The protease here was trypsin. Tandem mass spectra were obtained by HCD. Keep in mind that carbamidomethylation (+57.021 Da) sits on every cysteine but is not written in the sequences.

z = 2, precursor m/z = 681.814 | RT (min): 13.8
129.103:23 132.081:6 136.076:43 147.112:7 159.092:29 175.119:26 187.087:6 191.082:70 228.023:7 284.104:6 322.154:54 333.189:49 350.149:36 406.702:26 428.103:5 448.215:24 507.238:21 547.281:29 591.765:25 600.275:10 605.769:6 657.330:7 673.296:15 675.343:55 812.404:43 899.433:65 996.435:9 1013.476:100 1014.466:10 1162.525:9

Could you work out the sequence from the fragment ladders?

The 2+ precursor at m/z 681.814 corresponds to a neutral mass of 1361.613 Da.

y series, read from the C-terminus, starting from water plus a proton (19.018):
y1 175.119: +156.101 = R
y3 333.189: +158.070 = tentatively A + S, or G + T, order unknown
y4 448.215: +115.026 = D
y5 547.281: +99.066 = V
y6 675.343: +128.062 = Q
y7 812.404: +137.061 = H
y8 899.433: +87.029 = S
y9 1013.476: +114.043 = N
From the last y ion to the whole peptide (MH+): 349.14 = tentatively W + Y, order unknown

That gives [gap 349.14]NSHQVD[gap 158.070]R; these steps do not settle the rest.

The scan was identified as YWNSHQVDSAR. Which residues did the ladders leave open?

YW weighs 349.143, for the gap of 349.14.
SA weighs 158.069, for the gap of 158.070.
Calculated mass 1361.611 Da; observed 1361.613 Da.

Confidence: confident
Assigned peaks:
ion	m/z
y9	1013.476
y8	899.433
y6	675.343
a2	322.154
y3	333.189
Imm-Y	136.076
y7	812.404
b2	350.149
y5	547.281
Imm-W	159.092
y1	175.119
y7++	406.702
y10-NH3++	591.765
y4	448.215
y9++	507.238
parent-NH3++	673.296
y10++	600.275
y9-NH3	996.435
y6-H2O	657.330